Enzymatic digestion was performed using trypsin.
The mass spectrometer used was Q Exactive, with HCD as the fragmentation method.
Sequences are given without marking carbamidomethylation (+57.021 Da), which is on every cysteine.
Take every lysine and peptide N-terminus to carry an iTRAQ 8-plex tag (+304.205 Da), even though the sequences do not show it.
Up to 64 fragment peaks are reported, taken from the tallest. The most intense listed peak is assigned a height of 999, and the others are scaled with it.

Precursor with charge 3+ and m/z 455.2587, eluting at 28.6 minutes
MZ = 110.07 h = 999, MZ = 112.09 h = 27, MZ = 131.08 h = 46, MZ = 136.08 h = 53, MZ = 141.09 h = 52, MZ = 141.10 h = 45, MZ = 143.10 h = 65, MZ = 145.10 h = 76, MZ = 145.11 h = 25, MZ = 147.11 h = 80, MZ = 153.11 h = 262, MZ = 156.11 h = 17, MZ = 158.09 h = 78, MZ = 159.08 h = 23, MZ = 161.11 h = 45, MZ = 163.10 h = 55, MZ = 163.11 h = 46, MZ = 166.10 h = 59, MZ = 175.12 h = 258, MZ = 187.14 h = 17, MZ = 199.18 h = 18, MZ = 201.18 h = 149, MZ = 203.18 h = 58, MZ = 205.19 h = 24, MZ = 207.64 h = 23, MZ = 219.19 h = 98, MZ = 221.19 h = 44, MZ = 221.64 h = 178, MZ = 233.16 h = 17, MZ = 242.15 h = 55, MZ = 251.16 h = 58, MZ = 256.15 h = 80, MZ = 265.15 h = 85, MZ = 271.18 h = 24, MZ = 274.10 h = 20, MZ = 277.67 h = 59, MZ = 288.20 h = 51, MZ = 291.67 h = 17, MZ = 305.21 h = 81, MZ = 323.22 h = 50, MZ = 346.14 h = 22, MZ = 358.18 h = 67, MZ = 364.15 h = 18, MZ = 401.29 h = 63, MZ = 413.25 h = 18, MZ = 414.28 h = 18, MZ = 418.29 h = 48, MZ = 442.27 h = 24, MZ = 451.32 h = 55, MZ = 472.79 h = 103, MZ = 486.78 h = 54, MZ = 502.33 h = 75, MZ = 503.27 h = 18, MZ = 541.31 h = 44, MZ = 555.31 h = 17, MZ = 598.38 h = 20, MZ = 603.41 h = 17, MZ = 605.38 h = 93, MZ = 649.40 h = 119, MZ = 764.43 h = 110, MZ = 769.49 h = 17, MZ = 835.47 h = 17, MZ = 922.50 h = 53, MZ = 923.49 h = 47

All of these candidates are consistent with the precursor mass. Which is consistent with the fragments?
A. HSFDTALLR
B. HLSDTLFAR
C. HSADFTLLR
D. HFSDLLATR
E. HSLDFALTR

C, which is HSADFTLLR.

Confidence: almost certain
Labelled peaks:
110.07,H immonium
112.09,R-NH3 immonium
131.08,internal-SA-CO
158.09,y1-NH3
159.08,internal-SA
175.12,y1
221.64,b1(2+)
256.15,b2-H2O(2+)
265.15,b2(2+)
271.18,y2-NH3
274.10,internal-SAD
288.20,y2
291.67,b3-H2O(2+)
346.14,internal-DFT-H2O
358.18,b4(2+)
364.15,internal-DFT
401.29,y3
414.28,a1
442.27,b1
502.33,y4
649.40,y5
764.43,y6
835.47,y7
922.50,y8